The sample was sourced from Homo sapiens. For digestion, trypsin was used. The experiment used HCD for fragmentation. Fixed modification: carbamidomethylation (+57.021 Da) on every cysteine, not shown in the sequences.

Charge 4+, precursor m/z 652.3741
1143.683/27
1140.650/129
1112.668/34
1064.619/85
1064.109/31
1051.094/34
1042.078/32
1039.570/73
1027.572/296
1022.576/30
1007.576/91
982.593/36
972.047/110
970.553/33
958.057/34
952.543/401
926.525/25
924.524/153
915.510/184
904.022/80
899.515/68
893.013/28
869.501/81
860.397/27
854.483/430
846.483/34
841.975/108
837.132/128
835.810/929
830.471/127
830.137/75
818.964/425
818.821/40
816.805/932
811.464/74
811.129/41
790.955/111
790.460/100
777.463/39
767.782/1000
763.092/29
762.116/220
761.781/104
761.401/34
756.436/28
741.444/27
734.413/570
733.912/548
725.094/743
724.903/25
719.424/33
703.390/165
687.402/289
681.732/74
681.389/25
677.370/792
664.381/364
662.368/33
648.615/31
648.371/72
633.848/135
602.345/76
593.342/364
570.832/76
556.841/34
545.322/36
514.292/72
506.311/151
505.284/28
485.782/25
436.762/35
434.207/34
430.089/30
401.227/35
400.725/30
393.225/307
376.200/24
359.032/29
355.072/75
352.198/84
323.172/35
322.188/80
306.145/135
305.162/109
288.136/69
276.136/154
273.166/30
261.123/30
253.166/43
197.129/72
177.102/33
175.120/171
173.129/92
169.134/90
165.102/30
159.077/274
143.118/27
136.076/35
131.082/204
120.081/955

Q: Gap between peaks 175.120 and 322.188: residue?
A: The gap equals 147.068 and corresponds to phenylalanine (F), which has a residue mass of 147.068.

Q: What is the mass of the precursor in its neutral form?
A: Mass (neutral) 2605.467 Da, computed as (m/z − 1.00728) × 4.

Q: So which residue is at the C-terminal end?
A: Residue: arginine (R).

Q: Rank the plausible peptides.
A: TGFQLRPVAGLLSARDFLASLAFR
Confidence: confident, 99%

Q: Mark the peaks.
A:
* 120.081 = imm F
* 131.082 = a2
* 159.077 = b2
* 169.134 = internal PV-CO
* 175.120 = y1
* 197.129 = internal PV
* 276.136 = internal FQ
* 288.136 = b3-H2O
* 305.162 = y2-NH3
* 306.145 = b3
* 322.188 = y2
* 352.198 = b6 2+
* 376.200 = y3-NH3
* 393.225 = y3
* 400.725 = b7 2+
* 434.207 = b4
* 485.782 = b9 2+
* 505.284 = b10-H2O 2+
* 506.311 = y4
* 514.292 = b10 2+
* 545.322 = internal FQLR
* 570.832 = b11 2+
* 593.342 = y5
* 633.848 = y11 2+
* 648.371 = b18 3+
* 662.368 = b13-NH3 2+
* 664.381 = y6
* 677.370 = y12 2+
* 687.402 = y19 3+
* 703.390 = b6
* 724.903 = y13-H2O 2+
* 725.094 = y20 3+
* 733.912 = y13 2+
* 734.413 = y13 2+ isotope
* 767.782 = y21 3+
* 777.463 = y7
* 790.460 = y14 2+
* 811.464 = b23 3+
* 816.805 = y22 3+
* 818.964 = y15 2+
* 835.810 = y23 3+
* 841.975 = b16 2+
* 854.483 = y16 2+
* 899.515 = b8
* 904.022 = y17 2+
* 915.510 = b17 2+
* 924.524 = y8
* 952.543 = y18 2+
* 970.553 = b9
* 972.047 = b18 2+
* 1007.576 = b19 2+
* 1027.572 = b10
* 1039.570 = y9
* 1042.078 = b20-H2O 2+
* 1051.094 = b20 2+
* 1112.668 = a11
* 1140.650 = b11